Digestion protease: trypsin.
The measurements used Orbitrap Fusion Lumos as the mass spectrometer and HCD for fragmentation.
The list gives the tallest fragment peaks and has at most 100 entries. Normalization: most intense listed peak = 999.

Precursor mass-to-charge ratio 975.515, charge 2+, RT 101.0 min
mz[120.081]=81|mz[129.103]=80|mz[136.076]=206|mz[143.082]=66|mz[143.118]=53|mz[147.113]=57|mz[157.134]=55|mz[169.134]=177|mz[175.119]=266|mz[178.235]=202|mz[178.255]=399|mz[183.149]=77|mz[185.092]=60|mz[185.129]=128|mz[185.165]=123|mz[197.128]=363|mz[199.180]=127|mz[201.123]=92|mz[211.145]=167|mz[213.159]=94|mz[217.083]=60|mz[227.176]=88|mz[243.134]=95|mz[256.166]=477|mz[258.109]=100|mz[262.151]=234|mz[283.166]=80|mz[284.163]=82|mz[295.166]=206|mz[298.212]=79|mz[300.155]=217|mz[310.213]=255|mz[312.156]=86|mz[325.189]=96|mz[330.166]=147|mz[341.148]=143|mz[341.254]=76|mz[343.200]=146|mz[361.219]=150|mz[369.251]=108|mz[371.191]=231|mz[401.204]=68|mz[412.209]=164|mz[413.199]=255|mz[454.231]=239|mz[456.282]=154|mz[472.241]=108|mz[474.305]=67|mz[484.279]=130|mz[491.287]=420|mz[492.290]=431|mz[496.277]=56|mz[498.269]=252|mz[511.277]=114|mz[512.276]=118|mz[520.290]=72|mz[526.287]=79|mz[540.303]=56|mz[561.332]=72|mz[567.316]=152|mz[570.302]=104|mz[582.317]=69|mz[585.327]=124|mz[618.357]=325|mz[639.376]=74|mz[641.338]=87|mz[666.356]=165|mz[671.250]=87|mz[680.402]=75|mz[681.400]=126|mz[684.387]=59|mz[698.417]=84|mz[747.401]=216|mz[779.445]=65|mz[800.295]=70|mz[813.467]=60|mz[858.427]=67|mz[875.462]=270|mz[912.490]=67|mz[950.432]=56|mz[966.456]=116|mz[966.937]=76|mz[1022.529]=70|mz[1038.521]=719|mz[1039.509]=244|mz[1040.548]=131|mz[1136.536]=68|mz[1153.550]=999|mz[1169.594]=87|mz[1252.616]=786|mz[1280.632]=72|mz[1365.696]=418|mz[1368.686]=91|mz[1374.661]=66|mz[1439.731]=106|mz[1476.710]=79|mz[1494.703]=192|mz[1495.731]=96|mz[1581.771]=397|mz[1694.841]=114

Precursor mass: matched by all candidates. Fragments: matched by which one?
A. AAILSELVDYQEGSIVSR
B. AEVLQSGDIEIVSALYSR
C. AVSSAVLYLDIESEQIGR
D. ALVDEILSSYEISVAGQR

Option: A; peptide: AAILSELVDYQEGSIVSR. Count of matched b and y ions: 22 for A, 4 for B, 1 for C and 3 for D.

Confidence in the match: 0.99
Peak identities:
136.076	immonium Y
143.082	b2
157.134	internal AI-CO
175.119	y1
185.129	internal AI
185.165	internal LV-CO
199.180	internal IL-CO
201.123	internal LS
213.159	internal LV
217.083	internal SE
227.176	internal IL
243.134	internal EL
256.166	b3
258.109	internal QE
262.151	y2
298.212	internal AIL
312.156	internal LSE-H2O
330.166	internal LSE
341.254	a4
361.219	y3
369.251	b4
456.282	b5
474.305	y4
561.332	y5
567.316	b6-H2O
585.327	b6
618.357	y6
680.402	b7-H2O
698.417	b7
747.401	y7
858.427	y8-NH3
875.462	y8
912.490	b9
1038.521	y9
1136.536	y10-NH3
1153.550	y10
1252.616	y11
1365.696	y12
1476.710	b14
1581.771	y14
1694.841	y15